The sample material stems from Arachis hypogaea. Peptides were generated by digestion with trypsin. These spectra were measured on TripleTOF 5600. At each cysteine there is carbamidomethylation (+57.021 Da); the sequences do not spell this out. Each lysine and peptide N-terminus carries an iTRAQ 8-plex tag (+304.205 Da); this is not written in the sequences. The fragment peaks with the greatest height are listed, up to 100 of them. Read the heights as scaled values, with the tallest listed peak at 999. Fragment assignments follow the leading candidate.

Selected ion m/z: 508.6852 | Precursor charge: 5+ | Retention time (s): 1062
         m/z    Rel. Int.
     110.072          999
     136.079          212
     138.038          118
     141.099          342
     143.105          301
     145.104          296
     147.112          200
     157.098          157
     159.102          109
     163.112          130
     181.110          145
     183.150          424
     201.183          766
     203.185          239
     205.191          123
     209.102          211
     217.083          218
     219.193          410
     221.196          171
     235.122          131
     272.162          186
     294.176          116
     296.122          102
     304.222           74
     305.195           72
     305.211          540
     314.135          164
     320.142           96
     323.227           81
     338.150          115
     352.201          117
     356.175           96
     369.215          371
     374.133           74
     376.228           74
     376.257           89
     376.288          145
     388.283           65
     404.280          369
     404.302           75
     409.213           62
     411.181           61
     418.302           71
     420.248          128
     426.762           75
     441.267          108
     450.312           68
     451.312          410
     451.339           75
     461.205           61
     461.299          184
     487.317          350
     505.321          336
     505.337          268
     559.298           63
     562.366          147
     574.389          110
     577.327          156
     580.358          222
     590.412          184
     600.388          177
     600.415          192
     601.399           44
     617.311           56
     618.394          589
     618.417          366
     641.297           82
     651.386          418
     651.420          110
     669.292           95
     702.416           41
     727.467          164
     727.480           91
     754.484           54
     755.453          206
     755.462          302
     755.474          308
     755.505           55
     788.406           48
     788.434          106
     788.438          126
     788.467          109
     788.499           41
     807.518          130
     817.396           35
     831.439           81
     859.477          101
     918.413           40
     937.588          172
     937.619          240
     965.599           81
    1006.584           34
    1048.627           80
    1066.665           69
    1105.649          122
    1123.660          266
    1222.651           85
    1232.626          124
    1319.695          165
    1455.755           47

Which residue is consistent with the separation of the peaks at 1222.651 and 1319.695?
Delta = 97.044; match: proline (P) (residue mass 97.053).

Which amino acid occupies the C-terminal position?
Lysine [K].

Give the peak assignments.
110.072 = H immonium; 296.122 = int(PSE-18); 305.211 = cleaved tag; 314.135 = int(PSE); 376.288 = a1; 404.280 = b1; 426.762 = b5^2; 451.312 = y1; 487.317 = b2-18; 505.321 = b2; 559.298 = y7-18^2; 580.358 = y2; 590.412 = a3; 600.388 = b3-18; 618.417 = b3; 651.386 = y3; 669.292 = int(PSEFAH); 755.474 = b4; 788.467 = y4; 859.477 = y5; 965.599 = b6; 1048.627 = b7-18; 1066.665 = b7; 1105.649 = b8-18; 1123.660 = b8; 1222.651 = y8; 1319.695 = y9; 1455.755 = y11-18

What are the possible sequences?
#1 VTLHPITGPPSEFAHAEK, near certain, 99%

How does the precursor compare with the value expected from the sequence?
Against the calculated m/z of 508.6884, the error is -6.3 ppm.

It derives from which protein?
Ferritin (Ahy_A02g006583, A0A445EA24), residues 157 to 174 (other genes whose proteins hold it: 2).

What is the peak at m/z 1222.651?
The ion y8 accounts for m/z 1222.651: the last 8 residues (SEFAHAEK), charge 1+.

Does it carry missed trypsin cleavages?
Count: 0.